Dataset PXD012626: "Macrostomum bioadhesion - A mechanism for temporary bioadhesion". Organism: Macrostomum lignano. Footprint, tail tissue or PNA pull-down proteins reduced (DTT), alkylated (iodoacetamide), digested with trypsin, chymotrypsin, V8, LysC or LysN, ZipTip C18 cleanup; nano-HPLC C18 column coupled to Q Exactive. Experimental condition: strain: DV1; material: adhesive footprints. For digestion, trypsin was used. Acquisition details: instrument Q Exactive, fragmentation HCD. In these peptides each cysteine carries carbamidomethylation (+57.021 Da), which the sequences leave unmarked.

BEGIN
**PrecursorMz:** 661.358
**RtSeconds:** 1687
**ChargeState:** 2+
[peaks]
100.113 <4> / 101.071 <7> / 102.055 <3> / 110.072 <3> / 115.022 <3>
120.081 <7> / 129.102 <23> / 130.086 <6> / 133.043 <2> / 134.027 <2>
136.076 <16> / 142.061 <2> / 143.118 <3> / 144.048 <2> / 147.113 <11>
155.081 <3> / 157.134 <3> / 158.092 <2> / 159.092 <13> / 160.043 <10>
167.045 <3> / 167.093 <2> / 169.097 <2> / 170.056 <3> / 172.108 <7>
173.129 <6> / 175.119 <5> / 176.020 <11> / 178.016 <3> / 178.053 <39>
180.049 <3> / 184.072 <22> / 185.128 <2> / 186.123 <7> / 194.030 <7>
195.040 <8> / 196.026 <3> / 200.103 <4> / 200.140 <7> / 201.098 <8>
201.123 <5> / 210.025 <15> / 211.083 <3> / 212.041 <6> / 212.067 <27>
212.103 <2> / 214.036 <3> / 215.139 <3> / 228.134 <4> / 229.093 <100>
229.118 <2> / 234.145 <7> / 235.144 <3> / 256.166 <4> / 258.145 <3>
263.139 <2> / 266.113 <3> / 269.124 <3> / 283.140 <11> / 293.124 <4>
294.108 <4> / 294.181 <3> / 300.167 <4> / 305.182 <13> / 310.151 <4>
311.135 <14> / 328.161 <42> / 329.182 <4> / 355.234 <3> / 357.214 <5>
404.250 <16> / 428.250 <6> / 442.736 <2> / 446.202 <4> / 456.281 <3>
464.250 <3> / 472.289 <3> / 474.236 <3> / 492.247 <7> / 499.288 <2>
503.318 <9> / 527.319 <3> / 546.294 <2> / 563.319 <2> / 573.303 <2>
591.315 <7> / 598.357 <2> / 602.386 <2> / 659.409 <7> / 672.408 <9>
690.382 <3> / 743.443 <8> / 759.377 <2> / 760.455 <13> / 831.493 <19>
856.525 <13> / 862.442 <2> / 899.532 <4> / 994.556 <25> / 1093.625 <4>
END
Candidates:
1. NNVYATGVVVASK, probability 0.99
PTMs: none | Elemental formula: C58H96N16O19 | Calculated mass: 1320.7038 Da | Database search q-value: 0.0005 | Order not shown by the fragments: none
Peak annotations: {"y1-H2O+": 129.10, "y1-NH3+": 130.09, "imm. Y": 136.08, "y1+": 147.11, "a2+": 201.10, "b2-H2O+": 211.08, "b2-NH3+": 212.07, "b2+": 229.09, "y2+": 234.15, "internal VY-CO": 235.14, "internal GVV": 256.17, "internal TGV": 258.15, "internal VY": 263.14, "a3+": 300.17, "y3+": 305.18, "b3-H2O+": 310.15, "b3-NH3+": 311.14, "b3+": 328.16, "internal ATGV": 329.18, "internal GVVV": 355.23, "internal TGVV": 357.21, "y4+": 404.25, "y5+": 503.32, "y6+": 602.39, "y7+": 659.41, "y8+": 760.46, "y9+": 831.49, "y10+": 994.56, "y11+": 1093.63}